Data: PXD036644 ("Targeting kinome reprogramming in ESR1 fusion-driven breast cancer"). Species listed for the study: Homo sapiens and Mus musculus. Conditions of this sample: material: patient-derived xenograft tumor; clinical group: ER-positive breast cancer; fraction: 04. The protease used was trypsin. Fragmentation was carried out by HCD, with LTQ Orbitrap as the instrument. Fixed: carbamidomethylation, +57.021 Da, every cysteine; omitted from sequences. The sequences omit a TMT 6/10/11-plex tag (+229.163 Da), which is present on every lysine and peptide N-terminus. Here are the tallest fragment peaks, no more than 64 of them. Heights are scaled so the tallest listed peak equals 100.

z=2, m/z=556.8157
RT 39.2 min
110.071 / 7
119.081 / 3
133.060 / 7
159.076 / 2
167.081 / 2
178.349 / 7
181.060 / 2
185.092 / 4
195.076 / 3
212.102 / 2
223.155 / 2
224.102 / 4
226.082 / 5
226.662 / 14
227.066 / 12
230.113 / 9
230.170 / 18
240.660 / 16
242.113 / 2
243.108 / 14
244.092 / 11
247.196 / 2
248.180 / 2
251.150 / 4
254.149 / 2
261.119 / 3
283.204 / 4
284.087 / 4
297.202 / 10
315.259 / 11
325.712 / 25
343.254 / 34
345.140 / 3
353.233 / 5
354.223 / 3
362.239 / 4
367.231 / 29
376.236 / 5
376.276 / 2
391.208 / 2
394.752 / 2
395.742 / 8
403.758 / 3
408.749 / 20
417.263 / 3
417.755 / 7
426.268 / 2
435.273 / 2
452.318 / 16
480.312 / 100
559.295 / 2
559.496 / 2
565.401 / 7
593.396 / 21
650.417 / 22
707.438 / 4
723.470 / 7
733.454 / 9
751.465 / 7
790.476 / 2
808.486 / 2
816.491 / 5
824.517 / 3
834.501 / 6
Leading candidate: LHLGTTQN
Est. probability: 0.99
PTMs: only the fixed ones; Calculated mass: 1111.6189 Da; Explained intensity: 69%; From protein: Vacuolar protein sorting-associated protein 4B (VPS4B, O75351); Location: 312-319; Precursor neutral mass: 1111.617 Da; Cleavage: one end was not made by the enzyme
Fragment annotation:
110.071 / 7 = imm H
119.081 / 3 = ?
133.060 / 7 = y1
159.076 / 2 = internal GT
167.081 / 2 = ?
178.349 / 7 = ?
181.060 / 2 = ?
185.092 / 4 = ?
195.076 / 3 = ?
212.102 / 2 = internal TQ-H2O
223.155 / 2 = internal HL-CO
224.102 / 4 = ?
226.082 / 5 = ?
226.662 / 14 = ?
227.066 / 12 = ?
230.113 / 9 = internal TQ
230.170 / 18 = tag ion
240.660 / 16 = ?
242.113 / 2 = ?
243.108 / 14 = y2-H2O
244.092 / 11 = y2-NH3
247.196 / 2 = ?
248.180 / 2 = ?
251.150 / 4 = internal HL
254.149 / 2 = ?
261.119 / 3 = y2
283.204 / 4 = ?
284.087 / 4 = ?
297.202 / 10 = ?
315.259 / 11 = a1
325.712 / 25 = b4++
343.254 / 34 = b1
345.140 / 3 = y3-NH3
353.233 / 5 = ?
354.223 / 3 = ?
362.239 / 4 = ?
367.231 / 29 = b5-H2O++
376.236 / 5 = b5++
376.276 / 2 = ?
391.208 / 2 = ?
394.752 / 2 = ?
395.742 / 8 = ?
403.758 / 3 = ?
408.749 / 20 = ?
417.263 / 3 = ?
417.755 / 7 = b6-H2O++
426.268 / 2 = ?
435.273 / 2 = ?
452.318 / 16 = a2
480.312 / 100 = b2
559.295 / 2 = ?
559.496 / 2 = ?
565.401 / 7 = a3
593.396 / 21 = b3
650.417 / 22 = b4
707.438 / 4 = ?
723.470 / 7 = a5
733.454 / 9 = b5-H2O
751.465 / 7 = b5
790.476 / 2 = ?
808.486 / 2 = ?
816.491 / 5 = ?
824.517 / 3 = ?
834.501 / 6 = b6-H2O